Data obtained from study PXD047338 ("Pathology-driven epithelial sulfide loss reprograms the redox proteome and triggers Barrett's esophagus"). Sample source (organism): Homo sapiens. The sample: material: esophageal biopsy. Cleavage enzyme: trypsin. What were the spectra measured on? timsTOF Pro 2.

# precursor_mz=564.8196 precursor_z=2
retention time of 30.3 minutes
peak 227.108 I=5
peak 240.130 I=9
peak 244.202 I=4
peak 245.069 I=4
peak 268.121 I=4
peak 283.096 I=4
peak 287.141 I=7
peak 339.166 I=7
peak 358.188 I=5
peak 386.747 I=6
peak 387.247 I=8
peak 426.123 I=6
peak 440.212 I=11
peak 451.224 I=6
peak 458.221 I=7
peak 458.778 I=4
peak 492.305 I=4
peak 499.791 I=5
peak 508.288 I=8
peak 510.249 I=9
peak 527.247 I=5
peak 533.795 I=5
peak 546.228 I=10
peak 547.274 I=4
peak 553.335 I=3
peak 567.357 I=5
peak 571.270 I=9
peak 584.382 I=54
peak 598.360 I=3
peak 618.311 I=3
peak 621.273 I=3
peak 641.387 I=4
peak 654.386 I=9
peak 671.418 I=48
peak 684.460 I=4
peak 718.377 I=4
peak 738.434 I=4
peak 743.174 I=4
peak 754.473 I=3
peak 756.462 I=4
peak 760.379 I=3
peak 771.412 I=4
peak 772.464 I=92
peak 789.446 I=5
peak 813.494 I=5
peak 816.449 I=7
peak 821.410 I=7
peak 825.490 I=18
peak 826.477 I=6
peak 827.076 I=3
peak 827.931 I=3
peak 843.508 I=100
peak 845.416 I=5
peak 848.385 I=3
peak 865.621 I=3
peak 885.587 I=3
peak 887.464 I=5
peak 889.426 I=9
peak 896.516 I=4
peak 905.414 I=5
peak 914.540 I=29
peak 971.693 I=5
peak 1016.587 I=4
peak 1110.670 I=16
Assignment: [Acetyl]-ATAATSPALKR
Probability correct: 0.99
Chemical formula: C48H85N15O16
Species: Homo sapiens
Fragment assignments: 339.166 is b4-H2O+, 440.212 is b5-H2O+, 458.221 is b5+, 499.791 is y10-NH3++, 527.247 is b6-H2O+, 567.357 is y5-NH3+, 584.382 is y5+, 654.386 is y6-NH3+, 671.418 is y6+, 772.464 is y7+, 825.490 is y8-H2O+, 826.477 is y8-NH3+, 843.508 is y8+, 896.516 is y9-H2O+, 914.540 is y9+